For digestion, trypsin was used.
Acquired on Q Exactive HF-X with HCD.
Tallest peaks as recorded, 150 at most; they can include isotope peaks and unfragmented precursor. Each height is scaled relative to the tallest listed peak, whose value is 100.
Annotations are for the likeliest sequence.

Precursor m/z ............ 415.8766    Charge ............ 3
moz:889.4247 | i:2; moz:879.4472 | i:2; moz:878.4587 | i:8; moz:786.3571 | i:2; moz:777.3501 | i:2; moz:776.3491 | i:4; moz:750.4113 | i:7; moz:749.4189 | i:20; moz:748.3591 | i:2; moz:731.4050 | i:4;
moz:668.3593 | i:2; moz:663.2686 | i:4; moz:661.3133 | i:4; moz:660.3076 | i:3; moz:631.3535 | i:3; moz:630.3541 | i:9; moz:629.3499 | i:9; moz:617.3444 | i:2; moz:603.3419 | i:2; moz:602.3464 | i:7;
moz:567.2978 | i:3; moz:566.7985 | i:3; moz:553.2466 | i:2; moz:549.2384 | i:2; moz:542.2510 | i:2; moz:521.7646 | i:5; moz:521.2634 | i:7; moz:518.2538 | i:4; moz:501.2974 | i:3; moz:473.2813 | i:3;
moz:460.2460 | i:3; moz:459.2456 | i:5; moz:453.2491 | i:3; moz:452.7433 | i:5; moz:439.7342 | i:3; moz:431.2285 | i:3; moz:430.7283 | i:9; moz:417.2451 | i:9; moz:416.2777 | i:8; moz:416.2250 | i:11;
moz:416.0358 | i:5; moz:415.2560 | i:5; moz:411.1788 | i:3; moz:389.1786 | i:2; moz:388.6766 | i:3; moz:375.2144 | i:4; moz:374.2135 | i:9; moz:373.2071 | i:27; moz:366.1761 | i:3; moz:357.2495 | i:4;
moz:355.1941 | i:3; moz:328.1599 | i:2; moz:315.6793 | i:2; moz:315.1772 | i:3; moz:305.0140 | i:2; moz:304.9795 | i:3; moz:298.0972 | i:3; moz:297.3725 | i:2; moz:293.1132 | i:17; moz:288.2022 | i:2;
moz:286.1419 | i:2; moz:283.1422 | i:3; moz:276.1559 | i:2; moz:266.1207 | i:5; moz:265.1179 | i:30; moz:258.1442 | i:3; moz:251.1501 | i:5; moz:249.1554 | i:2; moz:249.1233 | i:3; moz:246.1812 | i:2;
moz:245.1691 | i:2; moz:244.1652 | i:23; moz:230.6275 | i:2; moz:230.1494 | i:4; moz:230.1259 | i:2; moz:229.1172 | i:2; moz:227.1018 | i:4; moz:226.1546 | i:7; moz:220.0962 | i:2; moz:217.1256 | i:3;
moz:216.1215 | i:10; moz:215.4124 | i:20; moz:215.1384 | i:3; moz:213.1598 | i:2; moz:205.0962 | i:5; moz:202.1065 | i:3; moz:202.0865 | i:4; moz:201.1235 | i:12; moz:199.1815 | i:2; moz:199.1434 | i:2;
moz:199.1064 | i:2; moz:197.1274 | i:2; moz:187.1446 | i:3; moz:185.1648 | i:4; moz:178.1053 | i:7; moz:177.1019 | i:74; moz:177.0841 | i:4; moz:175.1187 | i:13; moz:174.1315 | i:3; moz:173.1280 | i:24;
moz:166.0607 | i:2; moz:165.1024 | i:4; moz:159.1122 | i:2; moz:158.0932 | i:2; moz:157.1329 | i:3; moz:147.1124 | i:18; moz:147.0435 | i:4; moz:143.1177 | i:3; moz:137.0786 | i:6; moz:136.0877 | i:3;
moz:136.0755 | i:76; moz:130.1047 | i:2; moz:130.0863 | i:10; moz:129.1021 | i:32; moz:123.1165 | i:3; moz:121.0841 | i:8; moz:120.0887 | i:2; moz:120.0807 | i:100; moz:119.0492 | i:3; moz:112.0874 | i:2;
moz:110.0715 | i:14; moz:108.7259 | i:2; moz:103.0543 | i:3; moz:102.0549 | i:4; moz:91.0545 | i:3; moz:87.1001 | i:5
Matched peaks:
- y1, 147.1124
- y2, 276.1559
- y3, 373.2071
- y4, 501.2974
- y4^2+, 251.1501
- y5, 602.3464
- y6, 749.4189
- y7, 878.4587
- y7^2+, 439.7342
- y8^2+, 521.2634
- b2, 205.0962
- y1-H2O, 129.1021
- y1-NH3, 130.0863
- y2-H2O, 258.1442
- y3-H2O, 355.1941
- y6-H2O, 731.4050
- y7-H2O^2+, 430.7283
- a2, 177.1019
- int(PE-CO), 199.1064
- int(KP), 226.1546
- int(PE), 227.1018
- int(TK), 230.1494
- int(FT), 249.1233
- int(YE-CO), 265.1179
- int(YE), 293.1132
- immonium E, 102.0549
- immonium F, 120.0807
- immonium Y, 136.0755
- immonium F isotope, 121.0841
- y1-H2O isotope, 130.1047
- immonium Y isotope, 137.0786
- a2 isotope, 178.1053
- int(YE-CO) isotope, 266.1207
- y3 isotope, 374.2135
- y3 2nd isotope, 375.2144
- y7-H2O^2+ isotope, 431.2285
- y8^2+ isotope, 521.7646
Best candidate: GFYEFTKPEK
Posterior probability: 0.99
Alternative assignments: none close
Modifications: none; Molecular formula: C60H84N12O17; Calculated mass: 1244.6077 Da; Mass error: +0.2 ppm; Explained intensity: 58%; Cleavages seen: 8 of 9; Measured neutral mass: 1244.608 Da; Residues whose order the peaks leave open: G1-F2